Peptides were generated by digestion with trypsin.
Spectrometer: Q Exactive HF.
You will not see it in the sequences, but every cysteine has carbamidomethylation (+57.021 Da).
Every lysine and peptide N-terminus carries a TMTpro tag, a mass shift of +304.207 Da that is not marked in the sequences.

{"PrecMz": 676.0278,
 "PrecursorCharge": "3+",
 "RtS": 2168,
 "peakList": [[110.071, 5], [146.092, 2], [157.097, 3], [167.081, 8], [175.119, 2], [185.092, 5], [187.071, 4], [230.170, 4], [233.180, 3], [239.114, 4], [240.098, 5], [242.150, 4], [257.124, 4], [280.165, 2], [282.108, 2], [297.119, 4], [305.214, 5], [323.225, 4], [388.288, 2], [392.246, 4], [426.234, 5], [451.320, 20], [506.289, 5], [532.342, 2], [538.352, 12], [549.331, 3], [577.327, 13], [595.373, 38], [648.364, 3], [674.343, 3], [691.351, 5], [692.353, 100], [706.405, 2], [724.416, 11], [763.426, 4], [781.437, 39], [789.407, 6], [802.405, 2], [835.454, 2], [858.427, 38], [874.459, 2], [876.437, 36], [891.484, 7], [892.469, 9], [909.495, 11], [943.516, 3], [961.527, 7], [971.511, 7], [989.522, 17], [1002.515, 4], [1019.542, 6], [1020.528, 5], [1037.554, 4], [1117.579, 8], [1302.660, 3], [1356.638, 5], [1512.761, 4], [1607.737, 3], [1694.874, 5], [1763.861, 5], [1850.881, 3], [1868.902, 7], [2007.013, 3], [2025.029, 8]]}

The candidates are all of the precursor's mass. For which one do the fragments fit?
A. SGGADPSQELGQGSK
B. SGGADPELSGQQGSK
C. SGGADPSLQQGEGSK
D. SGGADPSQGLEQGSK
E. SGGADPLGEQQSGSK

Candidate C: SGGADPSLQQGEGSK.

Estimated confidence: almost certain, 99%
What each peak is: [(451.320, "y1"), (538.352, "y2"), (595.373, "y3"), (724.416, "y4"), (781.437, "y5"), (909.495, "y6"), (1037.554, "y7"), (392.246, "b1"), (506.289, "b3"), (577.327, "b4"), (692.353, "b5"), (789.407, "b6"), (876.437, "b7"), (989.522, "b8"), (1117.579, "b9"), (1302.660, "b11"), (706.405, "y4-H2O"), (763.426, "y5-H2O"), (891.484, "y6-H2O"), (892.469, "y6-NH3"), (1019.542, "y7-H2O"), (1020.528, "y7-NH3"), (674.343, "b5-H2O"), (858.427, "b7-H2O"), (971.511, "b8-H2O"), (549.331, "a4"), (961.527, "a8"), (157.097, "internal PS-CO"), (167.081, "internal PS-H2O"), (185.092, "internal PS"), (187.071, "internal AD"), (242.150, "internal LQ"), (257.124, "internal QQ"), (426.234, "internal PSLQ"), (305.214, "tag ion")]